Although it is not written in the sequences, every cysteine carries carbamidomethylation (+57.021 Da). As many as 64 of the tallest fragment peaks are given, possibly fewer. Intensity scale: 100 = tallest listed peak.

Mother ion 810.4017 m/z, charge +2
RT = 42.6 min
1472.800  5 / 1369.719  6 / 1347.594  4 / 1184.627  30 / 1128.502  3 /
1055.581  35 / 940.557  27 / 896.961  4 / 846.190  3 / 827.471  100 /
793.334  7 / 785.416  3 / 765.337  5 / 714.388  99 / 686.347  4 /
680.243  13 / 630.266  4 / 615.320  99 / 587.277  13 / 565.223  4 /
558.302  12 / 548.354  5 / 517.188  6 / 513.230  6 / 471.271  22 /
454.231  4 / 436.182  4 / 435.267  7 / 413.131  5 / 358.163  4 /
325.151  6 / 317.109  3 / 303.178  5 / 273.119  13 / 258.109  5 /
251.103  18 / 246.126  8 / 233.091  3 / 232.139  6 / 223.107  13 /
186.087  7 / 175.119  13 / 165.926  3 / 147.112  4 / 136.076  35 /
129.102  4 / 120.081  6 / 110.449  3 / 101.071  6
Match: YSGQEDIIVGSPAAGR - 99%
Calculated monoisotopic mass: 1618.7951 Da; Precursor mass error: -3.9 ppm; Order not shown by the fragments: Y1-S2, G3-Q4, P12-A13
Fragment assignments:
1472.800  5 = n/a / 1369.719  6 = y14+ / 1347.594  4 = n/a / 1184.627  30 = y12+ / 1128.502  3 = n/a /
1055.581  35 = y11+ / 940.557  27 = y10+ / 896.961  4 = n/a / 846.190  3 = n/a / 827.471  100 = y9+ /
793.334  7 = b7+ / 785.416  3 = n/a / 765.337  5 = a7+ / 714.388  99 = y8+ / 686.347  4 = n/a /
680.243  13 = n/a / 630.266  4 = n/a / 615.320  99 = y7+ / 587.277  13 = n/a / 565.223  4 = b5+ /
558.302  12 = y6+ / 548.354  5 = n/a / 517.188  6 = n/a / 513.230  6 = n/a / 471.271  22 = y5+ /
454.231  4 = n/a / 436.182  4 = b4+ / 435.267  7 = n/a / 413.131  5 = n/a / 358.163  4 = int(EDI) /
325.151  6 = n/a / 317.109  3 = n/a / 303.178  5 = y3+ / 273.119  13 = int(SGQ) / 258.109  5 = int(QE) /
251.103  18 = b2+ / 246.126  8 = n/a / 233.091  3 = b2-H2O+ / 232.139  6 = y2+ / 223.107  13 = a2+ /
186.087  7 = int(GQ) / 175.119  13 = y1+ / 165.926  3 = n/a / 147.112  4 = n/a / 136.076  35 = imm(Y) /
129.102  4 = n/a / 120.081  6 = n/a / 110.449  3 = n/a / 101.071  6 = imm(Q)

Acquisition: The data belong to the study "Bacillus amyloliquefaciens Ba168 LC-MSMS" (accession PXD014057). Species sampled: Bacillus amyloliquefaciens. Sample details: strain: Ba168 (CGMCC 6462); material: culture supernatant proteins; medium: inorganic nitrogen medium (glucose, ammonium sulfate); time: 72 h; extract: ammonium sulfate precipitate, tryptic digest. The digesting enzyme was trypsin. Acquisition instrument: Q Exactive.